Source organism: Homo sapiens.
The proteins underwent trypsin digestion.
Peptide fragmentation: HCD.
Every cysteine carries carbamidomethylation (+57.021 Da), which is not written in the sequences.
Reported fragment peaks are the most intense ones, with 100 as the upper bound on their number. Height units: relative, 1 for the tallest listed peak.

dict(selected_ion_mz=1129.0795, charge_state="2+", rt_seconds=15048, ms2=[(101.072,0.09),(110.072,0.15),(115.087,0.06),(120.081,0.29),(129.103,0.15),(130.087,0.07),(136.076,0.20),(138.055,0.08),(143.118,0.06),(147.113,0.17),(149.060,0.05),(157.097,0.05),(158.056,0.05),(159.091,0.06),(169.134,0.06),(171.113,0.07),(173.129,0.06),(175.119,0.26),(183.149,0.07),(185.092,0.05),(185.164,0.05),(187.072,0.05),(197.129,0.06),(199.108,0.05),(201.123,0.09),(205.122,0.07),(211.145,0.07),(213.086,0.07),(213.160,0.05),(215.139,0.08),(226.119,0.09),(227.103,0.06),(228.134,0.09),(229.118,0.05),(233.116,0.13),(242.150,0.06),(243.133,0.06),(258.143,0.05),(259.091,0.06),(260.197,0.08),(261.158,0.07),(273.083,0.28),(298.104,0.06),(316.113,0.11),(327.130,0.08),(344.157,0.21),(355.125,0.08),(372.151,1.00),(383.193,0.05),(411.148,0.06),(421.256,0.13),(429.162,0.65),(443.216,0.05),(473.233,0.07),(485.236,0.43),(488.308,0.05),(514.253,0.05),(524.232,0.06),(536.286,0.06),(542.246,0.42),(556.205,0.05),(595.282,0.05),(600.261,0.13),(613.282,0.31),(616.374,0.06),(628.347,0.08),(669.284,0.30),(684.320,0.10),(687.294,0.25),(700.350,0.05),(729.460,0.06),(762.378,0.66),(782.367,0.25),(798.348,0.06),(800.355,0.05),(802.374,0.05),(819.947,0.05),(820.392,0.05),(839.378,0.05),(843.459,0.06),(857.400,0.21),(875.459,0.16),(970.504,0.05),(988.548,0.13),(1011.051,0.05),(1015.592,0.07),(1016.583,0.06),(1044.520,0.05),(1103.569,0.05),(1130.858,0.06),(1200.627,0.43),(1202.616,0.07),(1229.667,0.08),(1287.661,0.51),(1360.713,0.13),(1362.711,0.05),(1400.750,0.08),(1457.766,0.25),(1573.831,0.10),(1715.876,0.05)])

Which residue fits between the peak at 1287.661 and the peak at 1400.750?
Difference 113.089, in line with leucine or isoleucine (L/I) (residue mass 113.084).

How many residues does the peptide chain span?
Peptide length = 20 residues.

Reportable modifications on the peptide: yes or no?
Yes, specifically carbamylation on the N-terminus.

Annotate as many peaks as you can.
y1 = 175.119; y3 = 421.256; y4 = 536.286; y6 = 762.378; y7 = 875.459; y8 = 988.548; y9 = 1103.569; y10 = 1200.627; y11 = 1287.661; y12 = 1400.750; y13 = 1457.766; b1 = 158.056; b2 = 273.083; b3 = 372.151; b4 = 485.236; b5 = 600.261; b6 = 687.294; b8 = 857.400; b3-NH3 = 355.125; b6-H2O = 669.284; b7-H2O = 782.367; a3 = 344.157; LG-CO internal = 143.118; SP-CO internal = 157.097; LG internal = 171.113; SL-CO internal = 173.129; LP-CO internal = 183.149; SP internal = 185.092; VL-CO internal = 185.164; PE-CO internal = 199.108; SL internal = 201.123; LP internal = 211.145; PD internal = 213.086; VL internal = 213.160; PE internal = 227.103; LD internal = 229.118; SLG internal = 258.143; DVLD internal = 443.216; imm(F) = 120.081

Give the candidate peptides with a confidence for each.
(carb)-NDVLDSLGISPDLLPEDFVR
Certainty: 99%
Other possibilities: none in contention